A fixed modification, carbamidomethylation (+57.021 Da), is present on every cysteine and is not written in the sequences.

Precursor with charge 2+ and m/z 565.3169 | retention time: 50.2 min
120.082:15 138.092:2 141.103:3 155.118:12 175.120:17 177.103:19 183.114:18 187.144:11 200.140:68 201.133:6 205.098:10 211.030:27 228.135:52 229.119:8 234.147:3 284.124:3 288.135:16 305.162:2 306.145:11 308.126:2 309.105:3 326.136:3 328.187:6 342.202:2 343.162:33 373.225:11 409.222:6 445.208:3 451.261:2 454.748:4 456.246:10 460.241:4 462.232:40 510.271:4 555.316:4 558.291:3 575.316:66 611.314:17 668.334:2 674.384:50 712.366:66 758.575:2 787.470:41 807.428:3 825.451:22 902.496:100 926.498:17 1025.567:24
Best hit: NLDLVIGTER 99%
Modifications: none | Elemental formula: C48H84N14O17 | Error: +4.7 ppm | Bond coverage: 6 of 9 | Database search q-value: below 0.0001 | Taxon: Brucella abortus | Observed mass: 1128.619 Da | Residues whose order the peaks leave open: N1-L2, G7-E9
Marked peaks: y1 175.120, y4 462.232, y5 575.316, y6 674.384, y7 787.470, y8 902.496, b2 228.135, b3 343.162, b4 456.246, b5 555.316, y4-NH3 445.208, y5-NH3 558.291, b3-NH3 326.136, a2 200.140, int(LD) 229.119, int(DLV) 328.187, int(LDL) 342.202
Likely interfering peptide: GFTITTTSFR [z=2] - b2 205.098, b3 306.145, y3 409.222, y4 510.271, y5 611.314, y6 712.366, y7 825.451, y8 926.498

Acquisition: The material is from Brucella abortus. Cells were washed, sonicated in lysis buffer, then proteins were reduced, alkylated and trypsin-digested in solution. Nano-LC C18, 195 min gradient, Q Exactive HF, data-dependent top-15 HCD, label-free quantification with Proteome Discoverer/SEQUEST. Sample conditions: strain: 104-M; material: cells. The peptides come from proteins digested with trypsin.